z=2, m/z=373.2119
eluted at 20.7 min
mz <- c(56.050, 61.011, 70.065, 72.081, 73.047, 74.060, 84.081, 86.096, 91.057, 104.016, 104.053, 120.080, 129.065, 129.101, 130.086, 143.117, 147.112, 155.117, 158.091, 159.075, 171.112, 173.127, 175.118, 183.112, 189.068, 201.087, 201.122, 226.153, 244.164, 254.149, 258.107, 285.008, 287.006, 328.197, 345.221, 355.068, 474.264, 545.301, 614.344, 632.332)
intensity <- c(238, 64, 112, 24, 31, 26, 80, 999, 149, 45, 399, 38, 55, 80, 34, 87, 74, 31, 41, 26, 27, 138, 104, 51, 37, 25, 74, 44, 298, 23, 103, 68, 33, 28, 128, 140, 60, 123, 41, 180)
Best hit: LSAEGLR, 99%
Modified residues: none; Chemical formula: C31H56N10O11; Calculated mass: 744.4130 Da; Explained intensity: 58%; Cleavages seen: 5 of 6; Protein: Chromosome partition protein Smc (smc, A0A0K2G869); Protein's organism: Nitrospira moscoviensis; Observed mass: 744.409 Da
Peak identities: L/I immonium at 86.096; internal GL-CO at 143.117; y1-NH3 at 158.091; internal SA at 159.075; internal GL at 171.112; a2 at 173.127; y1 at 175.118; b2-H2O at 183.112; internal AE at 201.087; b2 at 201.122; a3 at 244.164; b3-H2O at 254.149; internal AEG at 258.107; y3-NH3 at 328.197; y3 at 345.221; y4 at 474.264; y5 at 545.301; y6 at 632.332

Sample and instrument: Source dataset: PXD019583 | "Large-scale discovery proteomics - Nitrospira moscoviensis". The origin of the sample is Nitrospira moscoviensis. Sample conditions: run type: fraction series; strain: M-1; genome: NZ_CP011801.1; material: cells; medium: NOB mineral salts medium with nitrite; setting: membrane bioreactor, steady state; extract: soluble protein fraction, high pH reversed-phase fractionated; fraction: high pH fraction 2. The peptides come from proteins digested with trypsin. These spectra were measured on Q Exactive.